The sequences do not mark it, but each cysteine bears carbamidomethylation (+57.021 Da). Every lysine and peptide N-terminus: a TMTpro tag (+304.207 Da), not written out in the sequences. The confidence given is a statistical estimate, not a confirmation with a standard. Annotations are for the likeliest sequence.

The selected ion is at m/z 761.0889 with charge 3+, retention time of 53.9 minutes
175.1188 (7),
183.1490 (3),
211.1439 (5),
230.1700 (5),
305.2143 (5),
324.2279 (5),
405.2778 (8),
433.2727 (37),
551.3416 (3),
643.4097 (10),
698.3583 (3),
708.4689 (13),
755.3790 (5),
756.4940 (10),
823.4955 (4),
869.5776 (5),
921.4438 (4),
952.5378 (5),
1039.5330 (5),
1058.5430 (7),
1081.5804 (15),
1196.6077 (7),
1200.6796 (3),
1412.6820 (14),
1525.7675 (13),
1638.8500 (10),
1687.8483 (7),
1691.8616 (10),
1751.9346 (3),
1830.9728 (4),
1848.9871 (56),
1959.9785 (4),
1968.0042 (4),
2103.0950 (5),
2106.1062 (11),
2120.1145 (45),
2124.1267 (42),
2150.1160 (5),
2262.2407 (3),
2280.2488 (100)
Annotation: y1 (175.1188); internal-PL-CO (183.1490); internal-PL (211.1439); tag ion (305.2143); internal-PLL (324.2279); a1 (405.2778); b1 (433.2727); b3 (643.4097); y3 (708.4689); b4 (756.4940); y4 (823.4955); b5 (869.5776); y5 (952.5378); y6 (1081.5804); y7 (1196.6077); b8 (1200.6796); y9 (1412.6820); y10 (1525.7675); y11 (1638.8500); y12 (1751.9346); y13-H2O (1830.9728); y13 (1848.9871)
Candidate sequences:
  QPLLLSEDEEDTKR, probability 99%
Precursor mass error: -0.4 ppm
Bond coverage: 11 of 13
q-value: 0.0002
Protein match: Eukaryotic translation initiation factor 3 subunit C (Eif3c, B5DFC8)
Position in protein: 34-47
Protein's organism: Rattus norvegicus
Measured neutral mass: 2280.245 Da
Order not fixed by the main ion series: S6-E7, T12-K13

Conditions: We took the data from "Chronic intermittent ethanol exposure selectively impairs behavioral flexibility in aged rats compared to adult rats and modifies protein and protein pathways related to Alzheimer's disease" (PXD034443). The biological source of the sample is Rattus norvegicus. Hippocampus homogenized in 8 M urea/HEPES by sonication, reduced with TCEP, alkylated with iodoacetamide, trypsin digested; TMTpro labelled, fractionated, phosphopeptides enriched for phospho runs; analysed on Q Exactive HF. Recorded for this sample: material: hippocampus; time: aged (70 weeks old at start); tmt mix: ethanol gavage and water gavage rats; fraction: 20. Peptides were produced with trypsin as the protease. Instrument of acquisition: Q Exactive HF.